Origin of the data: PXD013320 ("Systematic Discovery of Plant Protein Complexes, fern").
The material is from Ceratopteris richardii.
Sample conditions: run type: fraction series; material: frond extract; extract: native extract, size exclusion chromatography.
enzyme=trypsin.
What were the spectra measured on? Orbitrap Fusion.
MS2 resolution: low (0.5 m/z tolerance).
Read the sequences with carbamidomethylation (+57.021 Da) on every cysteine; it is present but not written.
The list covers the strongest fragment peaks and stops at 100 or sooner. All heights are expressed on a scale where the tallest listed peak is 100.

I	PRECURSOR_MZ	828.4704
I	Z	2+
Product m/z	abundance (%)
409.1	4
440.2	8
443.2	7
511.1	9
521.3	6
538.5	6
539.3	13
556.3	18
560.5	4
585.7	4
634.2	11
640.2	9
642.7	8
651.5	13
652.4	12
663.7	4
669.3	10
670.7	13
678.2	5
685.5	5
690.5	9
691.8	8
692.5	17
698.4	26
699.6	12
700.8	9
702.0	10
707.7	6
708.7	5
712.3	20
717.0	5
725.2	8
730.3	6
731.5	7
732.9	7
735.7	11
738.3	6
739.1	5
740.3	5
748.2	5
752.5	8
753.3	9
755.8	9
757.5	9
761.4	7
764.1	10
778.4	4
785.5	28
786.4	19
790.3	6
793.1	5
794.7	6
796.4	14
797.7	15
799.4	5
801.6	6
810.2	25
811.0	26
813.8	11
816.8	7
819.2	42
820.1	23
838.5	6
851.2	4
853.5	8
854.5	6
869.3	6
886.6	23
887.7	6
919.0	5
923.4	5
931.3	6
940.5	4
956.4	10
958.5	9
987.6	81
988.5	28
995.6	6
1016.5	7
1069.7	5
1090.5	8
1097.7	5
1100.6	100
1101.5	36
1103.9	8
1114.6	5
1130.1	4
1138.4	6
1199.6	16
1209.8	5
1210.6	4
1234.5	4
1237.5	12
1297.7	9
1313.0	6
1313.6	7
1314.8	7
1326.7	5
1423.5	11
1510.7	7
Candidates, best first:
1. IGATNVITTSPELALR (confidence 99%)
Precursor mass error: +0.5 ppm; Bond coverage: 7 of 15; Protein's organism: Ceratopteris richardii
Fragment matches: b5-NH3 (440.2), b6-NH3 (539.3), b6 (556.3), b7-H2O (651.5), b7 (669.3), y6 (698.4), b8-H2O (752.5), b8-NH3 (753.3), y7 (785.5), precursor-H2O++ (819.2), b9-H2O (853.5), y8 (886.6), y8 iso1 (887.7), b10-H2O (940.5), b10 (958.5), y9 (987.6), y9 iso1 (988.5), y10 (1100.6), y10 iso1 (1101.5), y11 (1199.6), b13 (1297.7)